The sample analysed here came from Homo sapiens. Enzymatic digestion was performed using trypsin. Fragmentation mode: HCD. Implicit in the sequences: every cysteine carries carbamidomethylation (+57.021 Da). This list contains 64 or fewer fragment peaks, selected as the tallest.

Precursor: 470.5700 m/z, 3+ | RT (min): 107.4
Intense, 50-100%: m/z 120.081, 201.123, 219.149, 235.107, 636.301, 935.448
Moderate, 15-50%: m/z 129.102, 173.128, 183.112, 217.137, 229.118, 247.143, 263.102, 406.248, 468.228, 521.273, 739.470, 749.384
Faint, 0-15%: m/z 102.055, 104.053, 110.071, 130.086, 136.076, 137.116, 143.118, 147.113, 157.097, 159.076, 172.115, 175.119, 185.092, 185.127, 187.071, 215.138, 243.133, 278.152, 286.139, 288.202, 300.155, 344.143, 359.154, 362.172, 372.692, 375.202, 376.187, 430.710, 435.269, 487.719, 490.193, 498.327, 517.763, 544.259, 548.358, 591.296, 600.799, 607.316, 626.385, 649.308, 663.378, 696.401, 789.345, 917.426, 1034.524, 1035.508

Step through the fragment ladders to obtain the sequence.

The neutral mass calculated from the precursor m/z 470.5700 and charge 3+ is 1408.688 Da.

Start at 19.018 (water plus a proton) and follow the y series from the C-terminus:
y1 147.113: +128.095 = K
y2 278.152: +131.039 = M
y3 406.248: +128.096 = K
y4 521.273: +115.025 = D
y5 636.301: +115.028 = perhaps D
y6 749.384: +113.083 = L/I
y(n) 935.448: +186.064 = a gap consistent with W, or A + D, or E + G
y(n) 1034.524: +99.076 = V
The last y ion falls 375.17 short of MH+, which corresponds to an open gap

The b-ion series, read from the N-terminus, with a start of 1.007 (one proton):
b2 229.118: +228.111 = a gap consistent with D + L/I, or E + V, or M + P
b3 376.187: +147.069 = F

Together the steps give [228.111 Da]FV[186.064 Da]L[115.028 Da]DKMK, with each open stretch written as its mass. Leu and Ile weigh the same, so both are written L.

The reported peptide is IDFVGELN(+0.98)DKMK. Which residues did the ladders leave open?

Gap 228.111 -> ID (228.111)
Gap 186.064 -> GE (186.064)
Gap 115.028 -> N(+0.98) (115.027)
Whole peptide: calculated 1408.691 Da, measured 1408.688.

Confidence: 0.99
Labelled peaks:
* 147.11 = y1
* 278.15 = y2
* 406.25 = y3
* 521.27 = y4
* 636.30 = y5
* 749.38 = y6
* 935.45 = y8
* 468.23 = y8^2
* 1034.52 = y9
* 517.76 = y9^2
* 591.30 = y10^2
* 229.12 = b2
* 376.19 = b3
* 129.10 = y1-H2O
* 130.09 = y1-NH3
* 430.71 = y7-H2O^2
* 201.12 = a2
* 157.10 = int. VG
* 159.08 = int. GE-CO
* 187.07 = int. GE
* 215.14 = int. EL-CO
* 219.15 = int. FV-CO
* 235.11 = int. DF-CO
* 243.13 = int. EL
* 247.14 = int. FV
* 263.10 = int. DF
* 286.14 = int. VGE
* 300.16 = int. GEL
* 344.14 = int. LN(+0.98)D
* 359.15 = int. N(+0.98)DK
* 362.17 = int. DFV
* 490.19 = int. N(+0.98)DKM
* 102.06 = imm(E)
* 104.05 = imm(M)
* 120.08 = imm(F)